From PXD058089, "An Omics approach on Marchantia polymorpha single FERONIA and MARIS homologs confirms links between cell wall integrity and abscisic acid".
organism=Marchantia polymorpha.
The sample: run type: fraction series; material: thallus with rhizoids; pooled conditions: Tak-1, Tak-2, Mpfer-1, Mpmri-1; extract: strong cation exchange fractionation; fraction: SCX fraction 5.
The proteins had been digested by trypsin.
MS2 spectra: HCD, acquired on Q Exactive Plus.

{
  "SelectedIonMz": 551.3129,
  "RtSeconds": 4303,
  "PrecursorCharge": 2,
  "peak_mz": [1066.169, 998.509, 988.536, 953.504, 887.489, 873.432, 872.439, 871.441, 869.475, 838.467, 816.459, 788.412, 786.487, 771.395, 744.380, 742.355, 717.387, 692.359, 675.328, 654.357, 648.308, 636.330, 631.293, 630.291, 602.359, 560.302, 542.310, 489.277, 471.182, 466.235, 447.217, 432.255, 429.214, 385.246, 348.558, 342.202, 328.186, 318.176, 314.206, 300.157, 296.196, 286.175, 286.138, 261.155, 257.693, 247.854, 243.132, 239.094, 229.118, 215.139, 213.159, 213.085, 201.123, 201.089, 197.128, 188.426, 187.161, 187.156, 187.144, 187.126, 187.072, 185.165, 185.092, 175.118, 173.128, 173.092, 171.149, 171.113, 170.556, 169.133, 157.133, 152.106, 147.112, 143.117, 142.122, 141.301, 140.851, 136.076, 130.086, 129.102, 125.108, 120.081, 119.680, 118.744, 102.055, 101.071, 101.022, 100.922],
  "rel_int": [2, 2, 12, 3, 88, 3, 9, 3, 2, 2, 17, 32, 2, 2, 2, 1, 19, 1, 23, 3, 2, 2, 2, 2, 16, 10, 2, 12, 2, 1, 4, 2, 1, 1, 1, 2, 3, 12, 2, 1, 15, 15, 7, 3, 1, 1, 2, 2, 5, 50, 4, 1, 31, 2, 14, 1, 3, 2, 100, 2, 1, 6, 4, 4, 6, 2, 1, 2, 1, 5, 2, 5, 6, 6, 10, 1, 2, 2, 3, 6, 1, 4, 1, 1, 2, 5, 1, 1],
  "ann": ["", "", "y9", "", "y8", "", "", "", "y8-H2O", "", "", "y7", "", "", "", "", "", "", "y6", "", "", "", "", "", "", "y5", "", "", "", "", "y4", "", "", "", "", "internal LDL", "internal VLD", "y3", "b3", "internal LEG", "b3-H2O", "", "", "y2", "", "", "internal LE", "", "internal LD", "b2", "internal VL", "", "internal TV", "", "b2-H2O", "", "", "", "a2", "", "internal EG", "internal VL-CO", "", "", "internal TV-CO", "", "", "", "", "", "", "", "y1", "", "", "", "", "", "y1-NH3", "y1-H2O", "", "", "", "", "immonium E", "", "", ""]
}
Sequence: LTVLDLEGNK
Est. probability: 99%
Modified residues: none; Elemental formula: C48H84N12O17; Calculated monoisotopic mass: 1100.6077 Da; Precursor mass error: +3.2 ppm; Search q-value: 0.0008; Observed mass: 1100.611 Da